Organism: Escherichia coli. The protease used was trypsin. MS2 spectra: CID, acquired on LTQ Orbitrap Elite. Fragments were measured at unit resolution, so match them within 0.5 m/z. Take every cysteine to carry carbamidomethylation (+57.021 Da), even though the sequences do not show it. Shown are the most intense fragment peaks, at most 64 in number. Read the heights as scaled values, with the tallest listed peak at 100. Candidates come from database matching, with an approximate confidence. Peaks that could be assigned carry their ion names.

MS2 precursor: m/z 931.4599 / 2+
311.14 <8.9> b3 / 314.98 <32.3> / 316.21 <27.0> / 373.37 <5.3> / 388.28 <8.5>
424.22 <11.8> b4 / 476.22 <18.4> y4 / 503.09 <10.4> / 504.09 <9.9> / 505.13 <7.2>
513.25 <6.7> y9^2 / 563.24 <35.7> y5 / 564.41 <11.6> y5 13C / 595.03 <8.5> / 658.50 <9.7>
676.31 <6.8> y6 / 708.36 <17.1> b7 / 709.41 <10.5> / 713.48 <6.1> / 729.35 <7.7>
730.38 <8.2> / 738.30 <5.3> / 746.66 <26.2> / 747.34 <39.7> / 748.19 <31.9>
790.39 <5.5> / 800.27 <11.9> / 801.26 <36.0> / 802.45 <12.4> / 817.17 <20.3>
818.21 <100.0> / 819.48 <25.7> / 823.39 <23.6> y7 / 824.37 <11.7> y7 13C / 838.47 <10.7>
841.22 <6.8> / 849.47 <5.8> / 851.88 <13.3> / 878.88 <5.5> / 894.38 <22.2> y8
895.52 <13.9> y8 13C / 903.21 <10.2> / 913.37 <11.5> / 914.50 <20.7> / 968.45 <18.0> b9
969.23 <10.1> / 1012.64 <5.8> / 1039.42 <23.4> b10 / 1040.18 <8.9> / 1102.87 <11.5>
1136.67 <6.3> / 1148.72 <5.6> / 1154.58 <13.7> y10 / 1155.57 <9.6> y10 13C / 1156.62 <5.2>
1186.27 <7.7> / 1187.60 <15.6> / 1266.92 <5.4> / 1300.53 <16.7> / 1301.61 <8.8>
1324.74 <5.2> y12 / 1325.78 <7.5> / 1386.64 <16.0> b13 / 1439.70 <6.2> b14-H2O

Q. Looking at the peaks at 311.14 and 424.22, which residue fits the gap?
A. The difference is 113.08, which corresponds to leucine or isoleucine (L/I), residue mass 113.08.

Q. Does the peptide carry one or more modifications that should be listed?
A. Yes, it bears cyclisation to pyroglutamate on the N-terminus.

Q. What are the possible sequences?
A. [Gln->pyro-Glu]-QAQINGLEMAFLSAEEK [firm, 99%]